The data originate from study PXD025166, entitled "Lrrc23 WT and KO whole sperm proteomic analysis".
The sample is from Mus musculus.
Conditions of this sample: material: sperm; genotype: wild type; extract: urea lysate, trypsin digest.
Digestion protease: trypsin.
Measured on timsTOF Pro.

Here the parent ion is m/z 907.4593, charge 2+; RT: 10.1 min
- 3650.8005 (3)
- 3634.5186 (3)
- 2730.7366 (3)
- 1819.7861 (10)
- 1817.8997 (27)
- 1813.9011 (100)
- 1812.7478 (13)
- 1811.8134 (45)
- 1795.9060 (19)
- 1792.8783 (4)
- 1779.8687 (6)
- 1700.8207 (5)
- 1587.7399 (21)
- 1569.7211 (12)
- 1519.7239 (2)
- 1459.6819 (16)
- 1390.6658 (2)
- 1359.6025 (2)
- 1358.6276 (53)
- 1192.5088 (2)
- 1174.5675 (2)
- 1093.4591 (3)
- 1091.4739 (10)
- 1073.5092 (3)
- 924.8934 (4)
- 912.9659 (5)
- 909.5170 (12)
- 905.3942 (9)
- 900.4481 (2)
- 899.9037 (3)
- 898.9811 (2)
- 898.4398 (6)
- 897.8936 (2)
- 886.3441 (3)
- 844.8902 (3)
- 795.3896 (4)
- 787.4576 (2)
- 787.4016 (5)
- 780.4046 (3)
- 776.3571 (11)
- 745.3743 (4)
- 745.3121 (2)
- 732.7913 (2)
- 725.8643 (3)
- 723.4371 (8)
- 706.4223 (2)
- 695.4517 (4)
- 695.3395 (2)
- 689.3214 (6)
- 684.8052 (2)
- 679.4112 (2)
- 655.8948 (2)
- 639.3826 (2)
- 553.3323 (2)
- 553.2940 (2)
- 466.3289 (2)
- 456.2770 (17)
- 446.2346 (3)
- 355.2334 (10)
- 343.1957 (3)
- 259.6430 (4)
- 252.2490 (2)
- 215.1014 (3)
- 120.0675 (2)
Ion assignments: y3 at 446.2346; y5 at 689.3214; y6 at 776.3571; y7 at 905.3942; y8 at 1091.4739; y11 at 1358.6276; y12 at 1459.6819; y13 at 1587.7399; y14 at 1700.8207; b3 at 355.2334; b4 at 456.2770; b5 at 553.3323; b7 at 723.4371; b8 at 909.5170; y13-H2O at 1569.7211; parent-H2O(2+) at 898.4398; parent at 1813.9011; internal-IQT at 343.1957
Candidates, best first:
* IIQTPGLWESENQNK(cam) | 0.20
* IIQTPGLWESE(cam)NQNK | 0.20
* something unlisted | 0.60
The site of the modification is ambiguous.